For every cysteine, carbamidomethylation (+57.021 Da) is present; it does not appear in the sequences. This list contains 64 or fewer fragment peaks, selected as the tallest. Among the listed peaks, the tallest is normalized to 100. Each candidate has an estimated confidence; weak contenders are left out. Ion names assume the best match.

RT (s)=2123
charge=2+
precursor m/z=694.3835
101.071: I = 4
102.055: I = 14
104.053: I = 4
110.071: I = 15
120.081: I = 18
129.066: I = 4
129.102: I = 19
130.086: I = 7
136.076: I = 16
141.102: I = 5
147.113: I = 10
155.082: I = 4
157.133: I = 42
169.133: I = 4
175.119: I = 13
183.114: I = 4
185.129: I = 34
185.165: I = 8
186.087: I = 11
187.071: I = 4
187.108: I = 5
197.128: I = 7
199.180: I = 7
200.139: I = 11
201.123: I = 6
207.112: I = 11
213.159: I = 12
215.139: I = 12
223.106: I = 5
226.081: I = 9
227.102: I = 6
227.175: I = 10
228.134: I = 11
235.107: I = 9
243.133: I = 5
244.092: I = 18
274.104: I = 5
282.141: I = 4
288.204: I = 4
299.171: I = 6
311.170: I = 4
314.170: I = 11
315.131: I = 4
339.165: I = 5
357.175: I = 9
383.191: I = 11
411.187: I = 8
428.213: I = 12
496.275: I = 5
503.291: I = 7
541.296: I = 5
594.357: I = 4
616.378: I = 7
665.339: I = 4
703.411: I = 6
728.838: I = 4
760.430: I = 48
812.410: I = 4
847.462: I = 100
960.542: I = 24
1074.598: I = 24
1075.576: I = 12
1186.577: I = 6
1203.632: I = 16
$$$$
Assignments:
mz,ion
847.462,y8
760.430,y7
157.133,a2
185.129,b2
960.542,y9
1074.598,y10
244.092,internal-EN
1203.632,y11
102.055,E immonium
175.119,y1
428.213,b4
215.139,internal-TL
200.139,internal-NL-CO
228.134,internal-NL
314.170,b3
357.175,internal-LEN
226.081,internal-EN-H2O
411.187,b4-NH3
197.128,internal-TL-H2O
616.378,y5
503.291,y4
201.123,internal-LS
703.411,y6
339.165,internal-LEN-H2O
541.296,b5
243.133,internal-LE
183.114,internal-LS-H2O
288.204,y2
Sequence: ALENLSGSLNTLR (prob. 99%)
Modified residues: none
Formula: C58H102N18O21
Precursor error: +4.1 ppm
Matched intensity: 64%
Cleavages seen: 10 of 12
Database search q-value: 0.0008
Order not shown by the fragments: A1-L2, N10-T11

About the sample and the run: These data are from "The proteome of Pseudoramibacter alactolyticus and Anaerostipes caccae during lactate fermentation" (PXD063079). Species listed for the study: Anaerostipes caccae and Pseudoramibacter alactolyticus. Recorded for this sample: material: cells; time: mid-exponential phase. Peptides were produced with trypsin as the protease. Tandem mass spectra were obtained on Q Exactive by means of HCD fragmentation.